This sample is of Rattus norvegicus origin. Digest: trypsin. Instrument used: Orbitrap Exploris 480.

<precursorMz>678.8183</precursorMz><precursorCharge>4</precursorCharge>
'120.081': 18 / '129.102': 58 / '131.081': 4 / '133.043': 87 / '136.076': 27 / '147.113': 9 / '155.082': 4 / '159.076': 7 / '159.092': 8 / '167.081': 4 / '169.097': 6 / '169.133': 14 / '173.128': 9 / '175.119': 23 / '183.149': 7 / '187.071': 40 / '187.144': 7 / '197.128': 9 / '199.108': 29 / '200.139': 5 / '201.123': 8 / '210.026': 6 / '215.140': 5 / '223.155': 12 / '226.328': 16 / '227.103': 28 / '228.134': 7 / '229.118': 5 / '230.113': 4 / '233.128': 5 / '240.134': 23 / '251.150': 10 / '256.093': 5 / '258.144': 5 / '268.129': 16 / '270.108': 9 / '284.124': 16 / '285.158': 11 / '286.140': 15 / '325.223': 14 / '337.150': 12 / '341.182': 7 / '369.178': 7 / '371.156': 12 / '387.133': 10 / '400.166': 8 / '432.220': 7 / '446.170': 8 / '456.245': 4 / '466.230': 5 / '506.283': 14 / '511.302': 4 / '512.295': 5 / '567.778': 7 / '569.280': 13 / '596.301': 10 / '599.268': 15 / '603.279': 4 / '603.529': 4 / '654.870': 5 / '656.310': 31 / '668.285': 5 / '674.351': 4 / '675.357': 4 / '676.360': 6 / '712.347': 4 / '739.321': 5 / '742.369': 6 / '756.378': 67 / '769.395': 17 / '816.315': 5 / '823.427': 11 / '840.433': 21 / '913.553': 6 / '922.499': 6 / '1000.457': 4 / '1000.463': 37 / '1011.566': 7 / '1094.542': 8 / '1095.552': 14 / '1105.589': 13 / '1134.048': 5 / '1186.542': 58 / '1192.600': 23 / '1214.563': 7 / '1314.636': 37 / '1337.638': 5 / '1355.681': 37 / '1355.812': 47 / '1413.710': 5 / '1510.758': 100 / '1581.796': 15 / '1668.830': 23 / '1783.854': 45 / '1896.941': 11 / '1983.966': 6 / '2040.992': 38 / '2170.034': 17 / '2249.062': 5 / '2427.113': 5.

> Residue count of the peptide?
Residue count: 24.

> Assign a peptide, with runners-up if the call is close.
1) EGVC(cam)PEGSIDSAPVKWC(cam)ALSHQER - 0.99

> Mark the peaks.
133.043 = imm(C(cam)) | 159.076 = a2 | 159.092 = imm(W) | 169.097 = int AP | 169.133 = int PV-CO | 173.128 = int SI-CO | 175.119 = y1 | 187.071 = b2 | 197.128 = int PV | 199.108 = int PE-CO | 201.123 = int SI | 227.103 = int PE | 229.118 = int ID | 258.144 = a3 | 268.129 = b3-H2O | 284.124 = int PEG | 286.140 = b3 | 325.223 = int PVK | 371.156 = int PEGS | 387.133 = int C(cam)PE | 432.220 = y3 | 446.170 = b4 | 511.302 = int PVKW | 569.280 = y4 | 599.268 = int PEGSID | 656.310 = y5 | 742.369 = int PVKWC(cam)A | 769.395 = y6 | 816.315 = b8 | 840.433 = y7 | 1000.463 = y8 | 1134.048 = y20^2 | 1186.542 = y9 | 1314.636 = y10 | 1413.710 = y11 | 1510.758 = y12 | 1581.796 = y13 | 1668.830 = y14 | 1783.854 = y15 | 1896.941 = y16 | 1983.966 = y17 | 2040.992 = y18 | 2170.034 = y19 | 2249.062 = y20-H2O | 2427.113 = y21